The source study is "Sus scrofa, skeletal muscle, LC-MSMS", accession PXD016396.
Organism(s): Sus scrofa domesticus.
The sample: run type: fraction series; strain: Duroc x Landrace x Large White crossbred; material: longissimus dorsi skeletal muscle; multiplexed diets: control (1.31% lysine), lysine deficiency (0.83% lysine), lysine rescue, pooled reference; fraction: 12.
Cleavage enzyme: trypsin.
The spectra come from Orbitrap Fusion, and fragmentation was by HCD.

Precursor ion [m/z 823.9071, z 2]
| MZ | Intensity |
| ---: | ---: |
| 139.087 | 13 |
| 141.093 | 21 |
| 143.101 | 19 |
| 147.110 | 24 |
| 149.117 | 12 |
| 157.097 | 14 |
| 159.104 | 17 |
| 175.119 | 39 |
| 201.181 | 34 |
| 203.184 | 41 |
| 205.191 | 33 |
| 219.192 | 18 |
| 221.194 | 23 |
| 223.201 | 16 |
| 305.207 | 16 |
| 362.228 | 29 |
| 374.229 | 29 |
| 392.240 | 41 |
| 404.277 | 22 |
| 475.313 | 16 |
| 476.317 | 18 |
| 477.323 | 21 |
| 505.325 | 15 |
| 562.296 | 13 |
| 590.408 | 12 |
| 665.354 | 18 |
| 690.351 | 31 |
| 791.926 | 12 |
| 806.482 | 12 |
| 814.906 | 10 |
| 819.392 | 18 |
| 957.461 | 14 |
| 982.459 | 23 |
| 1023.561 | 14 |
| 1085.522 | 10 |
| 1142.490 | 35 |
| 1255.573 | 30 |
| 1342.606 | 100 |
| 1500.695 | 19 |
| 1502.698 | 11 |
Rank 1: [+304.2054]-SLC[+57.0215]YEQATSQR
Posterior probability: 0.99
Other contenders: nothing close
Mods: an iTRAQ 8-plex tag on the N-terminus and carbamidomethylation on C3; Error: -2.4 ppm; Explained intensity: 33%; Backbone bonds with an ion: 7 of 10; Protein: Carbonic anhydrase (CA2, A0A8D0JUY7); Organism: Sus scrofa; Measured neutral mass: 1645.800 Da; Order taken from the database: A7-Q10
Peak annotations: 175.119 -> y1 | 562.296 -> y5 | 690.351 -> y6 | 819.392 -> y7 | 982.459 -> y8 | 1142.490 -> y9 | 1255.573 -> y10 | 392.240 -> b1 | 505.325 -> b2 | 665.354 -> b3 | 957.461 -> b5 | 1085.522 -> b6 | 814.906 -> p-H2O^2